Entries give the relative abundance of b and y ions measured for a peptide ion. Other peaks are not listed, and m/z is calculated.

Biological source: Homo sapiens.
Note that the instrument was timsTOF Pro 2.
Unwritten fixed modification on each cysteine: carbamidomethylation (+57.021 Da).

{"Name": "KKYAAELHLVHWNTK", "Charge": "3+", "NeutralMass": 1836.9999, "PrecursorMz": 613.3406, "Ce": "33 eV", "mz": [248.1605,362.2034,420.2605,471.2638,491.2976,517.7802,527.8058,548.2827,574.3222,674.3621,685.3416,691.3774,709.8806,784.4100,791.4122,795.9306,804.4614,855.4597,897.4941,941.5203,1034.5530,1054.6044,1147.6371,1418.7539], "relInt": [0.503,0.308,0.786,1.000,0.371,0.755,0.667,0.843,0.472,0.459,0.333,0.472,0.340,0.403,0.264,0.277,0.553,0.855,0.302,0.063,0.396,0.132,0.258,0.151], "annotation": ["y2","y3","b3","b8++","b4","y8++","b9++","y4","y9++","y11++","y5","b6","y12++","y6","y13++","b13++","b7","y14++","y7","b8","y8","b9","y9","y12"]}

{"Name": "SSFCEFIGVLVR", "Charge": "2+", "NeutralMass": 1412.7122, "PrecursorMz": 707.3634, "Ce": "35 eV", "mz": [322.1397,387.2714,486.3398,543.3613,611.2130,656.4454,803.5138,928.3869,932.5564,1092.5870,1239.6554], "relInt": [0.471,0.193,0.700,1.000,0.579,0.571,0.507,0.536,0.464,0.171,0.428], "annotation": ["b3","y3","y4","y5","b5","y6","y7","b8","y8","y9","y10"]}

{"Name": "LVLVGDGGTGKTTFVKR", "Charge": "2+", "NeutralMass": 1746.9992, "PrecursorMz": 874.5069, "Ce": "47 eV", "mz": [213.1598,326.2438,425.3122,597.3607,654.3821,869.4727,879.5411,936.5625,1037.6102,1094.6317,1151.6531,1266.6801,1323.7015,1422.7699,1535.8540], "relInt": [0.824,0.756,0.496,1.000,0.168,0.210,0.445,0.765,0.891,0.462,0.647,0.966,0.513,0.571,0.395], "annotation": ["b2","b3","b4","b6","b7","b10","y7","y8","y9","y10","y11","y12","y13","y14","y15"]}

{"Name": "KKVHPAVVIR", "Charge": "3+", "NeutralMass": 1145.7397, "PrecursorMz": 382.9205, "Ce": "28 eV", "mz": [257.1972,288.2030,295.6923,327.7185,356.2656,387.2714,486.3398,493.3245,557.3770,654.4297,760.4828,791.4886,859.5512,890.5571], "relInt": [0.082,0.202,0.120,0.063,0.167,0.234,0.323,0.066,1.000,0.858,0.060,0.172,0.037,0.078], "annotation": ["b2","y2","b5++","y6++","b3","y3","y4","b4","y5","y6","b7","y7","b8","y8"]}